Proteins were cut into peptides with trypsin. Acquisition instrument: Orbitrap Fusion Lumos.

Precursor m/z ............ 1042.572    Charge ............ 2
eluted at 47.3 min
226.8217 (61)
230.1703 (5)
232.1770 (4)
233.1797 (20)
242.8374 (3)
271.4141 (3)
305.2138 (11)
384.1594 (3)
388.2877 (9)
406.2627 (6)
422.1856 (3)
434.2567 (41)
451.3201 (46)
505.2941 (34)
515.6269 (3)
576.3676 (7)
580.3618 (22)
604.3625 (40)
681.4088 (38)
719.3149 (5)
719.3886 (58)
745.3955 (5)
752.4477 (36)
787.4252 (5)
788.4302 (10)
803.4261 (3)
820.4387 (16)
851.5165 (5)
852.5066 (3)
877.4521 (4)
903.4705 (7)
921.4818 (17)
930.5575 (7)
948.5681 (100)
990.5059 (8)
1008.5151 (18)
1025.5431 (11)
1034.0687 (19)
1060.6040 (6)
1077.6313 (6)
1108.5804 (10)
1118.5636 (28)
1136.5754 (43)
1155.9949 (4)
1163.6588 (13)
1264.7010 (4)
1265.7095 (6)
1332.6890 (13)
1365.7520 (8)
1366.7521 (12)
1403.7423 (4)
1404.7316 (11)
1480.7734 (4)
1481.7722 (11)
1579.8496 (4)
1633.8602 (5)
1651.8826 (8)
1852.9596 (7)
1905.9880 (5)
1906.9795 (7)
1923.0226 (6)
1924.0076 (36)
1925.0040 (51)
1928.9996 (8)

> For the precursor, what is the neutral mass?
That works out to 2083.129 Da: (m/z − 1.00728) × 2.

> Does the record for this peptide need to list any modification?
Yes, the peptide has a TMTpro tag on the N-terminus and a TMTpro tag on K14.

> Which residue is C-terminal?
Lysine, K.

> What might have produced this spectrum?
(+304.21)-EAVDTTSQPVATEK(+304.21) (99%)

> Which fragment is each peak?
451.3201 is y1, 580.3618 is y2, 681.4088 is y3, 752.4477 is y4, 851.5165 is y5, 948.5681 is y6, 1163.6588 is y8, 1264.7010 is y9, 1365.7520 is y10, 1480.7734 is y11, 1579.8496 is y12, 434.2567 is b1, 505.2941 is b2, 604.3625 is b3, 719.3886 is b4, 820.4387 is b5, 921.4818 is b6, 1008.5151 is b7, 1136.5754 is b8, 1332.6890 is b10, 1403.7423 is b11, 930.5575 is y6-H2O, 1633.8602 is y13-NH3, 903.4705 is b6-H2O, 990.5059 is b7-H2O, 1118.5636 is b8-H2O, 406.2627 is a1, 576.3676 is a3, 1108.5804 is a8, 305.2138 is cleaved tag, 1265.7095 is y9 M+1, 1366.7521 is y10 M+1

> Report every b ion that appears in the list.
b1, b2, b3, b4, b5, b6, b7, b8, b10 and b11.

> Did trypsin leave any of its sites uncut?
No missed cleavages.

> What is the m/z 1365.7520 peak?
The peak at m/z 1365.7520 is assigned to y10, which represents the last 10 residues (TTSQPVATEK), charge 1+.

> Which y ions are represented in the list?
y1, y2, y3, y4, y5, y6, y8, y9, y10, y11 and y12.